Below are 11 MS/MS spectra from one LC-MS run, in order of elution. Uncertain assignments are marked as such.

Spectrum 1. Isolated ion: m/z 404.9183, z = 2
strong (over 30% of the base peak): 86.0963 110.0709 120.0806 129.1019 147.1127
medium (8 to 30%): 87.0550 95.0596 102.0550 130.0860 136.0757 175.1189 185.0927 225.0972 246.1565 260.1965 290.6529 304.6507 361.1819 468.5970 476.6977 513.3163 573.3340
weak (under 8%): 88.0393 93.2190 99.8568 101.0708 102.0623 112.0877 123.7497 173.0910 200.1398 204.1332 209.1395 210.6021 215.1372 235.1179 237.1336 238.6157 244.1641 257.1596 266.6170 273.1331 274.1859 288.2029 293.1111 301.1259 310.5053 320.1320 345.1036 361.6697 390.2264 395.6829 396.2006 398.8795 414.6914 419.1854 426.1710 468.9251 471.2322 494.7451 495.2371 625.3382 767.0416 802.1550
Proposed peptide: no reliable match

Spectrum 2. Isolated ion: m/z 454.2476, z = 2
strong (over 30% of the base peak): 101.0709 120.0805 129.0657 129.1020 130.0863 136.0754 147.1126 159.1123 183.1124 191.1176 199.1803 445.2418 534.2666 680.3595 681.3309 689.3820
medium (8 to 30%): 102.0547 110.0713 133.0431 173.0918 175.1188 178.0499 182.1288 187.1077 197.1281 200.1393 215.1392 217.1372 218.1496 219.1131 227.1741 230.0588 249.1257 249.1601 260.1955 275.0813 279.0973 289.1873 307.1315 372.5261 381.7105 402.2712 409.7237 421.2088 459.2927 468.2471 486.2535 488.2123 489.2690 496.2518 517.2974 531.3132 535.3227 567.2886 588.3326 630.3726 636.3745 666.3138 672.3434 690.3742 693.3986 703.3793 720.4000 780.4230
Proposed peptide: QVYDIAAK
Conf.: 0.98
Peak labels:
y1 147.1126
y2 218.1496
y3 289.1873
y4 402.2712
y5 517.2974
y6 680.3595
y1-H2O 129.1020
y1-NH3 130.0863
b4-H2O 488.2123
a1 101.0709
a2 200.1393
precursor-H2O^2 445.2418
Y immonium 136.0754

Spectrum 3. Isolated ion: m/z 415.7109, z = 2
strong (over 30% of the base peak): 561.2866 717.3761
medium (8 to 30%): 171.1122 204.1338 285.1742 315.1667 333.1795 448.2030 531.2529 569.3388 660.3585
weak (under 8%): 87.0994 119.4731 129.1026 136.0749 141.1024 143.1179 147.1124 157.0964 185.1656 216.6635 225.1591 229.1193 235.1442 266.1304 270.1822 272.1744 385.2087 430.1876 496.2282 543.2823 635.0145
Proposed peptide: none found

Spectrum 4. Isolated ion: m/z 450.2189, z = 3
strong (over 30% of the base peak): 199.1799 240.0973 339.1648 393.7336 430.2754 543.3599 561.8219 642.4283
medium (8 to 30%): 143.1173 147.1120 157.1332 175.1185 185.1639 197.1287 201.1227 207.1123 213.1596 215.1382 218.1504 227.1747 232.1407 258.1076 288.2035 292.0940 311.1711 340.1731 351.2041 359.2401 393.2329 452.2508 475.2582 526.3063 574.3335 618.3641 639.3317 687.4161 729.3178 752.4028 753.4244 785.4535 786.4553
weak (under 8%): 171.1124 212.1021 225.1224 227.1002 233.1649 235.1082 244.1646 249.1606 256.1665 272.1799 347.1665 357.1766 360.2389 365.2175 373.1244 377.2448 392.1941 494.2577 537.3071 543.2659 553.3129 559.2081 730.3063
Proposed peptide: unknown
Seems to contain ions of: EQVIAALR (2+, m/z 450.27): y1 175.1185, b2 258.1076, y2 288.2035, b3 357.1766, y3 359.2401, y4 430.2754, y5 543.3599, y6 642.4283

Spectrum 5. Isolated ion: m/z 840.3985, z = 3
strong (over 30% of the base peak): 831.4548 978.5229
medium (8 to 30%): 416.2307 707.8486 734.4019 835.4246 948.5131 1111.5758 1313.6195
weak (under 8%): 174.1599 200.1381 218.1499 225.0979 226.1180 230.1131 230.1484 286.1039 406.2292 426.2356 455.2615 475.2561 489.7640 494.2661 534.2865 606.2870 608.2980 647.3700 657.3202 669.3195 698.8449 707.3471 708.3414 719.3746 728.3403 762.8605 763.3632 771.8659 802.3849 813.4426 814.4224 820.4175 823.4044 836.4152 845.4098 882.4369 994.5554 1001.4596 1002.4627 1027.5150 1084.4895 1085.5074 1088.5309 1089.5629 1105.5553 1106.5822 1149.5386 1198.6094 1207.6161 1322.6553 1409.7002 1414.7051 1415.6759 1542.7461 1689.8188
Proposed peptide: AHGHLQSATHAWEDLMC[+57.0215]GTRIK
Conf.: 0.30
Peak labels:
y6 734.4019
y8 978.5229
y8^2 489.7640
y17^2 1002.4627
b8 802.3849
y3-NH3^2 200.1381

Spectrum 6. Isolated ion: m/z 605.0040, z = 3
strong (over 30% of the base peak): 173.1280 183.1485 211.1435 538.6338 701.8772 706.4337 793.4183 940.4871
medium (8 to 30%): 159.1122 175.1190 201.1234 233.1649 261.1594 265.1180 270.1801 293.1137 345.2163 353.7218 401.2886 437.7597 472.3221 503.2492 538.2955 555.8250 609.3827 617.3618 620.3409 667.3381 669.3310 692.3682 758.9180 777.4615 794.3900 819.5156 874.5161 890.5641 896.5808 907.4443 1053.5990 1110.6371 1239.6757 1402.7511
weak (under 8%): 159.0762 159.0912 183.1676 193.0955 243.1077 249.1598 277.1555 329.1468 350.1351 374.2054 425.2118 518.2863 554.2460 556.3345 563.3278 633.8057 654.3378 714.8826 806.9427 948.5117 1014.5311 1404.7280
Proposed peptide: unassigned
Seems to contain ions of: GVIFTEAFVAR (2+, m/z 605.33): y1 175.1190, b3 270.1801, y5 563.3278, y6 692.3682, y7 793.4183, y8 940.4871

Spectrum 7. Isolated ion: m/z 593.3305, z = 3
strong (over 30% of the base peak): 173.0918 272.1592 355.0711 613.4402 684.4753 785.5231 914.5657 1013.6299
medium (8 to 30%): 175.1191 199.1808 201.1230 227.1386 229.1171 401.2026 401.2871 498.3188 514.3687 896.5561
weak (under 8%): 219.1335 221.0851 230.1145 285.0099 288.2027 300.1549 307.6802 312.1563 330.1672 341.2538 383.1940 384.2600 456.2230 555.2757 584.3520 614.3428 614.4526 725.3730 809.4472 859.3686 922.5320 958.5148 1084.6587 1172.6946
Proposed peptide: no confident match
Seems to contain ions of: TAVETAVLLLR (2+, m/z 593.36): b2 173.0918, y1 175.1191, b3 272.1592, y2 288.2027, b4 401.2026, y3 401.2871, y4 514.3687, y5 613.4402, y6 684.4753, y7 785.5231, y8 914.5657, y9 1013.6299

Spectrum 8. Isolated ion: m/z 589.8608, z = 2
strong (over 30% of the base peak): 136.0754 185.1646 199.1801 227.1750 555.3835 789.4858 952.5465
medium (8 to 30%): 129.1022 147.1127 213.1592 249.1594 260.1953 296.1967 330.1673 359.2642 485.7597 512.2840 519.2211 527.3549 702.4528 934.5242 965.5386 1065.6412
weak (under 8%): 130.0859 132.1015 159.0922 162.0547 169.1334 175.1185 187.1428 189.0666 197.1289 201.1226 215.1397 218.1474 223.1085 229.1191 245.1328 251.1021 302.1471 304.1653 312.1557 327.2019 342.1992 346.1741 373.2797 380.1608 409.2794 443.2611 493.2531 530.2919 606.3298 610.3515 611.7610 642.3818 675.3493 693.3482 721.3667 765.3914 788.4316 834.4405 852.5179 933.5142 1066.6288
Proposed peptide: no confident match

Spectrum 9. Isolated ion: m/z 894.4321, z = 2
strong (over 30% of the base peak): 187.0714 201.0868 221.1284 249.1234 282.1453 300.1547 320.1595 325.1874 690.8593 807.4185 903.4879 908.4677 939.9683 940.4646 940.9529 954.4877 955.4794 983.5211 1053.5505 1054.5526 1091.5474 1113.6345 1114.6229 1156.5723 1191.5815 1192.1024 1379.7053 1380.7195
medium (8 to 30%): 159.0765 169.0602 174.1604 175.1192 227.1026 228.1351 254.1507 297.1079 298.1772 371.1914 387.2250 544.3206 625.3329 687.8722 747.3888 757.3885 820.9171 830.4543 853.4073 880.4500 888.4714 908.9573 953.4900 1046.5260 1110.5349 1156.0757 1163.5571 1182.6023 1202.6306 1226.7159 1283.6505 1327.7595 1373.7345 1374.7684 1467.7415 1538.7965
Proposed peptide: none found
Seems to contain ions of: EGLAESEPMIC[+57.0215]HTLPLPEGFQVVK (3+, m/z 894.45): b2 187.0714, b3 300.1547, b4 371.1914, y8 903.4879, y10 1113.6345, y11 1226.7159, y12 1327.7595

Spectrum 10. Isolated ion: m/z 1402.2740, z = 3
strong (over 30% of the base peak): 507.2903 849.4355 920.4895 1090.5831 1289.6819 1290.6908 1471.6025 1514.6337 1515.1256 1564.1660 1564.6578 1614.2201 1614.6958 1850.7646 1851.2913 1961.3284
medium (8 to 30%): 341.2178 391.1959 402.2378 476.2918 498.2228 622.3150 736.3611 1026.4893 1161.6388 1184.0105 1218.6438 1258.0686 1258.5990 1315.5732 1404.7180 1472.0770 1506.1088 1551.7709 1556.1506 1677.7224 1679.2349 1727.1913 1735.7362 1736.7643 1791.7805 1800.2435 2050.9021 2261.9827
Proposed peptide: no confident match

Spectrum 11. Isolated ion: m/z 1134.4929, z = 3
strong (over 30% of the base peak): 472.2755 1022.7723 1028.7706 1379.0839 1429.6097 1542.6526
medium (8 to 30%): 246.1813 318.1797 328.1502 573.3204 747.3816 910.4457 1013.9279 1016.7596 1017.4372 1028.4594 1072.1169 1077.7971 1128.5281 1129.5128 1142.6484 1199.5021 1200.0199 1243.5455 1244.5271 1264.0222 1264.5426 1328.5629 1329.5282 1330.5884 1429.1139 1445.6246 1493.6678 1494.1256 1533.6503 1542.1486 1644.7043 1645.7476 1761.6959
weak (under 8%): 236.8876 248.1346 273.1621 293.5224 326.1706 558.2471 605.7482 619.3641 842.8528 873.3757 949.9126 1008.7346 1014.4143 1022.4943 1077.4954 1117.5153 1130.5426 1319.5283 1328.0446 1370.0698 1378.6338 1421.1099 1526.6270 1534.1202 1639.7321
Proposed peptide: not identified

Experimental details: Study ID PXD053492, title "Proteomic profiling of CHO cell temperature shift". In terms of species, the sample is from Cricetulus griseus. Conditions of this sample: strain: CHO-K1 (monoclonal antibody producing); material: cells; medium: SFM-II; treatment: temperature shift to 31 °C. The peptides result from digestion with trypsin. Data were collected with HCD fragmentation on Orbitrap Eclipse.